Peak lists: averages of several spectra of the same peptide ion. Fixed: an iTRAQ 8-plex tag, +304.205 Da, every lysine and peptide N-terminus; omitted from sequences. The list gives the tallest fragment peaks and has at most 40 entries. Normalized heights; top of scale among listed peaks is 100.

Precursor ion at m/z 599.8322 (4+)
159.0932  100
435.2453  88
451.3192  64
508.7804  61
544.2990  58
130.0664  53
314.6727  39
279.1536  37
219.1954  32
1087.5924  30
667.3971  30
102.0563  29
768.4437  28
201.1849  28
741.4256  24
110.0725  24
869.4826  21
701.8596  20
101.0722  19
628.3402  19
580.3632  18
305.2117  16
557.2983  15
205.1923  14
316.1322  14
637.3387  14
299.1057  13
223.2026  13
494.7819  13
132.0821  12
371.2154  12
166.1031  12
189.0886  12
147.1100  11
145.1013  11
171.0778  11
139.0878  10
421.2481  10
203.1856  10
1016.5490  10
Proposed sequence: HDAIQFAWELLTSEK [99%]
Mods: only the fixed ones
Monoisotopic mass: 2395.2997 Da
Matched intensity: 77%
Cleavages seen: 12 of 14
Taxon: Escherichia coli
Residues the ladder does not order: H1-D2
Peaks accounted for: imm(Q) at 101.0722; imm(E) at 102.0563; imm(H) at 110.0725; imm(W) at 159.0932; internal-TS-H2O at 171.0778; internal-TS at 189.0886; b2++ at 279.1536; cleaved tag at 305.2117; b3++ at 314.6727; internal-WE at 316.1322; b4++ at 371.2154; b5++ at 435.2453; y1 at 451.3192; b6++ at 508.7804; b7++ at 544.2990; b2 at 557.2983; y2 at 580.3632; b3 at 628.3402; b8++ at 637.3387; y3 at 667.3971; b9++ at 701.8596; b4 at 741.4256; y4 at 768.4437; b5 at 869.4826; b6 at 1016.5490; b7 at 1087.5924

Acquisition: The sample originates from Escherichia coli. Fragmentation by HCD.